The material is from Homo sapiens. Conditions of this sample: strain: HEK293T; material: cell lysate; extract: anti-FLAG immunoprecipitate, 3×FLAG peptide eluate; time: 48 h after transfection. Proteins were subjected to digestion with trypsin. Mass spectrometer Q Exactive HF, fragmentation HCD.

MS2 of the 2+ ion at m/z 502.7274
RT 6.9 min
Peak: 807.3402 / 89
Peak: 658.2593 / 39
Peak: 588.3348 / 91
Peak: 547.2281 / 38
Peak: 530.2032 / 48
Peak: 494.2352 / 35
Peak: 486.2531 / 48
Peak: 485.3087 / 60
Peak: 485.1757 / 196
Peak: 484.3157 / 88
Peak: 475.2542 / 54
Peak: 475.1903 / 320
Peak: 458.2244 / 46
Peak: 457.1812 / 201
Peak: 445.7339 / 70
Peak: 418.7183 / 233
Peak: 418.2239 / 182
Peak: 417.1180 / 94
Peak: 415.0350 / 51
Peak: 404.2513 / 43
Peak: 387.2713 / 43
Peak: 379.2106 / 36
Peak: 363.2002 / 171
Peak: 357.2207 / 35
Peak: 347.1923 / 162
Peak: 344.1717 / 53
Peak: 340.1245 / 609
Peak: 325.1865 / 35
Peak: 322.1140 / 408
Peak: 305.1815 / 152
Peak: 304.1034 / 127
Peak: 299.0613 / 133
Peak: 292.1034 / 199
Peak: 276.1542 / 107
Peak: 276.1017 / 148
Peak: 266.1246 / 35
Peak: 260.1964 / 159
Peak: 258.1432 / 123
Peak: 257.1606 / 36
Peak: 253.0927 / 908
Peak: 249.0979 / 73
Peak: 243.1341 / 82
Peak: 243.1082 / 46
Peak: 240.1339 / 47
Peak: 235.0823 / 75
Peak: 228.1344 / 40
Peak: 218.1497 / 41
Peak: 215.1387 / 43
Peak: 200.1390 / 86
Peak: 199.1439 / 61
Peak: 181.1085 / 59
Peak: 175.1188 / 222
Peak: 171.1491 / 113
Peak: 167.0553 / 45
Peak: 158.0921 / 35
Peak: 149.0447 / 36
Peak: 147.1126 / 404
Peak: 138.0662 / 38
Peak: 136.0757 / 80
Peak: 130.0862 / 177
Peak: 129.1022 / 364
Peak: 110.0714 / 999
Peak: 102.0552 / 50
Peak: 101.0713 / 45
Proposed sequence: C(triox)QHLQAEK (prob. 0.85)
Mods: trioxidation on C1
Formula: C39H65N13O16S
Monoisotopic mass: 1003.4393 Da
Intensity explained: 38%
Backbone bonds with an ion: 6 of 7
Protein match: Myosin-9 (MYH9, P35579)
Residues: 931-938
Peak labels:
Peak: 807.3402 / 89 "?"
Peak: 658.2593 / 39 "b5"
Peak: 588.3348 / 91 "y5"
Peak: 547.2281 / 38 "?"
Peak: 530.2032 / 48 "b4"
Peak: 494.2352 / 35 "?"
Peak: 486.2531 / 48 "?"
Peak: 485.3087 / 60 "?"
Peak: 485.1757 / 196 "?"
Peak: 484.3157 / 88 "?"
Peak: 475.2542 / 54 "y4"
Peak: 475.1903 / 320 "?"
Peak: 458.2244 / 46 "y4-NH3"
Peak: 457.1812 / 201 "?"
Peak: 445.7339 / 70 "?"
Peak: 418.7183 / 233 "y7-NH3²⁺"
Peak: 418.2239 / 182 "y7-H2O²⁺"
Peak: 417.1180 / 94 "b3"
Peak: 415.0350 / 51 "?"
Peak: 404.2513 / 43 "?"
Peak: 387.2713 / 43 "?"
Peak: 379.2106 / 36 "int. QHL"
Peak: 363.2002 / 171 "y6²⁺"
Peak: 357.2207 / 35 "?"
Peak: 347.1923 / 162 "y3"
Peak: 344.1717 / 53 "?"
Peak: 340.1245 / 609 "?"
Peak: 325.1865 / 35 "?"
Peak: 322.1140 / 408 "?"
Peak: 305.1815 / 152 "?"
Peak: 304.1034 / 127 "?"
Peak: 299.0613 / 133 "?"
Peak: 292.1034 / 199 "?"
Peak: 276.1542 / 107 "y2"
Peak: 276.1017 / 148 "?"
Peak: 266.1246 / 35 "?"
Peak: 260.1964 / 159 "?"
Peak: 258.1432 / 123 "y2-H2O"
Peak: 257.1606 / 36 "?"
Peak: 253.0927 / 908 "?"
Peak: 249.0979 / 73 "?"
Peak: 243.1341 / 82 "?"
Peak: 243.1082 / 46 "?"
Peak: 240.1339 / 47 "?"
Peak: 235.0823 / 75 "?"
Peak: 228.1344 / 40 "?"
Peak: 218.1497 / 41 "?"
Peak: 215.1387 / 43 "?"
Peak: 200.1390 / 86 "?"
Peak: 199.1439 / 61 "?"
Peak: 181.1085 / 59 "?"
Peak: 175.1188 / 222 "?"
Peak: 171.1491 / 113 "?"
Peak: 167.0553 / 45 "?"
Peak: 158.0921 / 35 "?"
Peak: 149.0447 / 36 "?"
Peak: 147.1126 / 404 "y1"
Peak: 138.0662 / 38 "?"
Peak: 136.0757 / 80 "?"
Peak: 130.0862 / 177 "y1-NH3"
Peak: 129.1022 / 364 "y1-H2O"
Peak: 110.0714 / 999 "immonium H"
Peak: 102.0552 / 50 "immonium E"
Peak: 101.0713 / 45 "immonium Q"